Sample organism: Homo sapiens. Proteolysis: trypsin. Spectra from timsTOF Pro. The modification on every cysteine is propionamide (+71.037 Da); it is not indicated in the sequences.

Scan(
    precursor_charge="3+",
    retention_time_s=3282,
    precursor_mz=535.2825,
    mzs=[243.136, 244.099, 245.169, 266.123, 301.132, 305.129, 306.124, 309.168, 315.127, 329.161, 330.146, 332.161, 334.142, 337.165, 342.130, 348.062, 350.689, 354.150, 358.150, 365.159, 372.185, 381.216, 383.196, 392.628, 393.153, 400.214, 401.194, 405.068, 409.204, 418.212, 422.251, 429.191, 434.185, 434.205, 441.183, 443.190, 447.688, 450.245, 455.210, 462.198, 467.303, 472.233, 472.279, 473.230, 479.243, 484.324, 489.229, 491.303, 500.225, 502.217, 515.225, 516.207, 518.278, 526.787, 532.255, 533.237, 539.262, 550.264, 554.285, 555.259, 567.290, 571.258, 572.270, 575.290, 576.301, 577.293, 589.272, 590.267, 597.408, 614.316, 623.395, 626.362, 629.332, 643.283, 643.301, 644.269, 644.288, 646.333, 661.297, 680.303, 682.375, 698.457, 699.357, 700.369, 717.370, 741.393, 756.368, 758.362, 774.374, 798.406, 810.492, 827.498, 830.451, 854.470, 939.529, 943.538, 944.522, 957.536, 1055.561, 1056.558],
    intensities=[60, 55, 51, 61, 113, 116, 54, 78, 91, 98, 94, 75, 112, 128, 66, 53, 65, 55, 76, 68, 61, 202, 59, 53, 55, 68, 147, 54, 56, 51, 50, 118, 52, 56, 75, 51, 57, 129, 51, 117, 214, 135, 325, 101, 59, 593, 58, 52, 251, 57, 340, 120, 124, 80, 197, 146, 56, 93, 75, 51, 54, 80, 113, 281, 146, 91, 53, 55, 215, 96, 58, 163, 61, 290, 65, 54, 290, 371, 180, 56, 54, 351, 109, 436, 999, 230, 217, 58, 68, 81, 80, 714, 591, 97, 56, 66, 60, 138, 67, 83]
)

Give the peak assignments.
mz,ion
381.22,y3 +YAK
518.28,y4 +H
575.29,y5 +G
646.33,y6 +A
717.37,y7 +A
830.45,y8 +I
943.54,y9 +L
472.28,y9(2+)
629.33,y12(2+) +ADQ
418.21,b4
533.24,b5 +D
661.30,b6 +Q
774.37,b7 +L
329.16,b3-H2O
330.15,b3-NH3
515.23,b5-H2O
516.21,b5-NH3
643.28,b6-H2O
644.27,b6-NH3
756.37,b7-H2O
266.12,AGH internal
334.14,FAD internal
337.17,AAGH internal
358.15,GHY internal
429.19,AGHY internal
462.20,FADQ internal

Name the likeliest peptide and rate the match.
1) QAFADQLIAAGHYAK (99%)

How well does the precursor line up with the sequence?
By calculation the m/z is 535.2791, which means an error of +6.4 ppm.

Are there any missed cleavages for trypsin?
No, none.